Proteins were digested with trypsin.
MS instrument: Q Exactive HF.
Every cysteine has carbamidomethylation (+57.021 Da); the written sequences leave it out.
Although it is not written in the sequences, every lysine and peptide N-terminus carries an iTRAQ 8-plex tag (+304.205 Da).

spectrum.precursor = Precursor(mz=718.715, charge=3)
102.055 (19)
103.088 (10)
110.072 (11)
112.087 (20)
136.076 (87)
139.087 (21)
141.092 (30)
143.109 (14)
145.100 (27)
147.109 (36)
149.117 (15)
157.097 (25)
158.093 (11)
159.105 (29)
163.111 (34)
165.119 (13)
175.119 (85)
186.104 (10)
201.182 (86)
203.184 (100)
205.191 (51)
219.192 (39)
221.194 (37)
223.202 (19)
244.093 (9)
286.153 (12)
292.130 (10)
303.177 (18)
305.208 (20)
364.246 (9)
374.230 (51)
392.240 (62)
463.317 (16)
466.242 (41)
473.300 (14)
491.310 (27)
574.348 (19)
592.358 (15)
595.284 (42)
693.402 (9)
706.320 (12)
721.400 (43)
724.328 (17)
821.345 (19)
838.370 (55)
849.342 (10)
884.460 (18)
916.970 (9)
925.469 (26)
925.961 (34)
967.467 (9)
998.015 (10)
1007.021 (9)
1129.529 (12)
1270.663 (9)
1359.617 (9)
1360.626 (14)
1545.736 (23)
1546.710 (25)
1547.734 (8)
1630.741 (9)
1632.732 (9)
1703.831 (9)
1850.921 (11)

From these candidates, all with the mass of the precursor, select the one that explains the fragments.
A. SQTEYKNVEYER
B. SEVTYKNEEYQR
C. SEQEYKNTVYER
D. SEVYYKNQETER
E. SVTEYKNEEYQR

E.

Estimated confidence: 99%
Fragment ions: 175.12: y1, 303.18: y2, 466.24: y3, 595.28: y4, 724.33: y5, 838.37: y6, 1270.66: y7, 392.24: b1, 491.31: b2, 592.36: b3, 721.40: b4, 884.46: b5, 158.09: y1-NH3, 286.15: y2-NH3, 706.32: y5-H2O, 821.35: y6-NH3, 1545.74: y9-NH3, 473.30: b2-H2O, 574.35: b3-H2O, 364.25: a1, 463.32: a2, 693.40: a4, 244.09: NE internal, 292.13: YQ internal, 102.06: immonium E, 112.09: immonium R-NH3, 136.08: immonium Y